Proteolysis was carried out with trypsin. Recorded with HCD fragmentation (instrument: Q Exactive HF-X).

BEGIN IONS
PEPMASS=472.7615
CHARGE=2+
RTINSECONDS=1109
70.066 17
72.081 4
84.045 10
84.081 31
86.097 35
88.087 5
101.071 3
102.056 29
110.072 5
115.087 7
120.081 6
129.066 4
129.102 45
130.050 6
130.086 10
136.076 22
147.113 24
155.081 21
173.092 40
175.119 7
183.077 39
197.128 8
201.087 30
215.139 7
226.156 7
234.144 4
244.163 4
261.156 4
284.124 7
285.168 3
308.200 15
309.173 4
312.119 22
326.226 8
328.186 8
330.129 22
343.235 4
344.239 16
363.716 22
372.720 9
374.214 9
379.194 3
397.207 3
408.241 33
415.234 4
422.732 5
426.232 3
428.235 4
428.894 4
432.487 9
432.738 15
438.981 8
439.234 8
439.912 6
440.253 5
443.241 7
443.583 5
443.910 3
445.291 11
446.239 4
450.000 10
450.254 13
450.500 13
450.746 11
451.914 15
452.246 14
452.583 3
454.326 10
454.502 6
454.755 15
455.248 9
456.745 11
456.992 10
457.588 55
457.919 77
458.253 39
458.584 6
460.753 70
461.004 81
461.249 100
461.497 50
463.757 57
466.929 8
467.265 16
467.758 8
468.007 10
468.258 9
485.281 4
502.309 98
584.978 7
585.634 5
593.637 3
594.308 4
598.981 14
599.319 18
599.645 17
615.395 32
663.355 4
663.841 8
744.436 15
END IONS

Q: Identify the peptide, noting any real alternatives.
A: EAELGARAK, very high, 99%

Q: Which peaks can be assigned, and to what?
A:
84.045 E-H2O immonium
84.081 K-NH3 immonium
86.097 L/I immonium
102.056 a1
129.102 y1-H2O
130.086 y1-NH3
147.113 y1
173.092 a2
183.077 b2-H2O
201.087 b2
285.168 GAR internal
308.200 y6++
312.119 b3-H2O
330.129 b3
363.716 y7-H2O++
372.720 y7++
408.241 y8++
445.291 y4
463.757 parent-H2O++
485.281 y5-NH3
502.309 y5
615.395 y6
744.436 y7